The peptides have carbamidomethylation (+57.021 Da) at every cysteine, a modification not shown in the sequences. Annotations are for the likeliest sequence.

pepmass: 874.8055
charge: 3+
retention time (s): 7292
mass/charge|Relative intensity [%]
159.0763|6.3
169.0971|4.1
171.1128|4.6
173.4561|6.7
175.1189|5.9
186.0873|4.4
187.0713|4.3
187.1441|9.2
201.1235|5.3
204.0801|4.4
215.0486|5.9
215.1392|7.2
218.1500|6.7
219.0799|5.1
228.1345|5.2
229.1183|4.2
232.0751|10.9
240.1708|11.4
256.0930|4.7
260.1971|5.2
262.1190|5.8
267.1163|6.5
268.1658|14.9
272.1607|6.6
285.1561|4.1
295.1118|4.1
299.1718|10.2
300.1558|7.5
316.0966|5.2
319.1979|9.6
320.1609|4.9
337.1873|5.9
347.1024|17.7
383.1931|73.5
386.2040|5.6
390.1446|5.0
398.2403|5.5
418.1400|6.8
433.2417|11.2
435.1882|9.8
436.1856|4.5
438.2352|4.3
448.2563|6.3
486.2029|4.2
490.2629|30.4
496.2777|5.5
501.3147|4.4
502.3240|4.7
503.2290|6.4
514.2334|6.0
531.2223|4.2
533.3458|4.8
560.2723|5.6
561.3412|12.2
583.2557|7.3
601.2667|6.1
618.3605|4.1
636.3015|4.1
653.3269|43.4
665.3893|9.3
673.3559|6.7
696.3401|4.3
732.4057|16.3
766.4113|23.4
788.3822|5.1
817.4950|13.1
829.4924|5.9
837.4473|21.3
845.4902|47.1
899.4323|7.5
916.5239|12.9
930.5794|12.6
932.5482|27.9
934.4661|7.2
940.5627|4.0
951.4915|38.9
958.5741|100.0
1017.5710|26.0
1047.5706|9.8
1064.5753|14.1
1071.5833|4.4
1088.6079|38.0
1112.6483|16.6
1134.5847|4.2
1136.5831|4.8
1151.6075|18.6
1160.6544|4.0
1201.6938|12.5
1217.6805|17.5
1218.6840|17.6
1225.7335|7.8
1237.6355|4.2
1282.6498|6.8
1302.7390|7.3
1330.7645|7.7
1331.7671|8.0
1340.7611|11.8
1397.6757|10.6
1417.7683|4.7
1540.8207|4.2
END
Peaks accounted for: b10 = 958.5741, PGID internal = 383.1931, b9 = 845.4902, y6 = 653.3269, y9 = 951.4915, y5 = 490.2629, y7 = 766.4113, y8 = 837.4473, y11 = 1151.6075, b12 = 1112.6483, b8 = 732.4057, b3-NH3 = 268.1658, y10 = 1064.5753, a9 = 817.4950, a10 = 930.5794, b5 = 561.3412, b14 = 1340.7611, y4 = 433.2417, y13 = 1397.6757, INA internal = 299.1718, y3 = 319.1979, b13 = 1225.7335, y9-NH3 = 934.4661, y12 = 1282.6498, y2 = 218.1500, b4 = 448.2563, PGIDMS internal = 601.2667, PGIDM internal = 514.2334, SINA internal = 386.2040, y2-NH3 = 201.1235, IN internal = 228.1345, MS internal = 219.0799, GVY internal = 320.1609, a5 = 533.3458, IG internal = 171.1128, YGNT internal = 436.1856, NA internal = 186.0873, ID internal = 229.1183, y11-NH3 = 1134.5847, b16-H2O = 1540.8207, IGGG internal = 285.1561, b6 = 618.3605, y6-NH3 = 636.3015, b2-NH3 = 169.0971, b10-H2O = 940.5627
Match: KGVYIGGGILPGIDMSINALYGNTAK
Confidence in the match: 99%
Monoisotopic mass: 2621.3887 Da; Explained intensity: 59%; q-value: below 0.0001; Protein: Type III pantothenate kinase (coaX, Q8RFE4); Location: 144-169; Taxon: Fusobacterium nucleatum
Likely co-fragmented peptide: FGGADTLATSNTIAAAIR/2 at m/z 875.46, with y1 = 175.1189, b3 = 262.1190, y5 = 501.3147, y8 = 829.4924, y9 = 916.5239, y10 = 1017.5710, y11 = 1088.6079, y12 = 1201.6938, y13 = 1302.7390, y14 = 1417.7683

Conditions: The specimen is from Fusobacterium nucleatum subsp. nucleatum ATCC 23726. Recorded for this sample: strain: ATCC 23726; material: cells; genome: NZ_CP028109.1. enzyme=trypsin. How were the spectra acquired? On Orbitrap Fusion, using HCD.